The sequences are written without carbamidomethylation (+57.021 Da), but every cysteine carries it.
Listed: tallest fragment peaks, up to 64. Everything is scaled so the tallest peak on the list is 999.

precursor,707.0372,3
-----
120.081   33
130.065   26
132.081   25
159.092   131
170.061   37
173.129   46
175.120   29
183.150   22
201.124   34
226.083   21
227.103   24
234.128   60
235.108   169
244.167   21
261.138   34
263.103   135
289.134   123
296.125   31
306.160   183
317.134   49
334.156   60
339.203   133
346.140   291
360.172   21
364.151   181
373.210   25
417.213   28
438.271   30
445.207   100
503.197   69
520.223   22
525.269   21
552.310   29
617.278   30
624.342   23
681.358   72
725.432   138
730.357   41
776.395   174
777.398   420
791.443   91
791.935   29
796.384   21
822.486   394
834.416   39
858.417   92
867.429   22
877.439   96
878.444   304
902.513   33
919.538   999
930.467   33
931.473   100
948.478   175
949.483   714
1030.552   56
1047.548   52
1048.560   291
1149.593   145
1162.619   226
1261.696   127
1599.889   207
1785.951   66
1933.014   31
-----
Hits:
1. WFADPLQVNEPPPVRPEK (0.99)
Modifications: none
Precursor error: -0.0 ppm
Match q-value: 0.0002
Protein: EH domain-binding protein 1 (LOC113505705, A0A7E5WVJ8)
Position in protein: 909-926
Measured neutral mass: 2118.090 Da
Ion assignments:
y3 373.210
y6 725.432
y7 822.486
y8 919.538
y10 1162.619
y11 1261.696
y14 1599.889
y16 1785.951
y17 1933.014
b2 334.156
b4 520.223
b5 617.278
b6 730.357
b7 858.417
y8-NH3 902.513
y14-H2O++ 791.443
y14-NH3++ 791.935
a2 306.160
internal EP 227.103
internal PLQ 339.203
internal PLQV 438.271
internal PLQVNE 681.358
imm. F 120.081
imm. W 159.092

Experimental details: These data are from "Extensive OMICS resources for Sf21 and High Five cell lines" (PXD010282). Species in the dataset: Spodoptera frugiperda and Trichoplusia ni. Sample details: strain: High Five; material: cells; extract: tryptic peptides, high pH reversed-phase prefractionated; method: MaxQuant Andromeda peak list, HCD FTMS. The digest was prepared with trypsin. The peak lists were processed by MaxQuant, which moves fragments of known charge to their 1+ m/z.